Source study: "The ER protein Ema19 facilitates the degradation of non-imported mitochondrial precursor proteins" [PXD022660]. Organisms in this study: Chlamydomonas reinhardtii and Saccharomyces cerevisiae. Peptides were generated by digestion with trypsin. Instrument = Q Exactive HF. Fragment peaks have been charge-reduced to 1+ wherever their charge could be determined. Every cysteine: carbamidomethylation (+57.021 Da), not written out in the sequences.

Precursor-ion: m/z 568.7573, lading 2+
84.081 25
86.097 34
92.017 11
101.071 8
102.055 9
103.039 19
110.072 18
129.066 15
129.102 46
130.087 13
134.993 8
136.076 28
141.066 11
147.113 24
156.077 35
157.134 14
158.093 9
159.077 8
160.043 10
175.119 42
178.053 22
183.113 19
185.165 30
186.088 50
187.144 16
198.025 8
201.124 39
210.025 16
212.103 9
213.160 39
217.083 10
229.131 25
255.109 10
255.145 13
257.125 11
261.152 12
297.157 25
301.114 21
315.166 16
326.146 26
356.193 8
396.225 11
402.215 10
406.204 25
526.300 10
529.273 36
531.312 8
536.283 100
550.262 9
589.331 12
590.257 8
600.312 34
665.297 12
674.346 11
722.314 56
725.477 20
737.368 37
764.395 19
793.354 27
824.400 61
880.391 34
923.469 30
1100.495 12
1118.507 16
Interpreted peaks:
* 175.119 = y1 +R
* 406.204 = y4 +GSS
* 665.297 = y6 +GW(ox)
* 722.314 = y7 +G
* 793.354 = y8 +A
* 880.391 = y9 +S
* 129.066 = b2 +AG
* 186.088 = b3 +G
* 257.125 = b4 +A
* 326.146 = b5-H2O
* 101.071 = a2
* 158.093 = a3
* 229.131 = a4
Assignment: AGGASAGGW(ox)GSSR
Posterior probability: 0.75
Not ruled out: none of these (prob. 0.25)
Precursor neutral mass: 1135.500 Da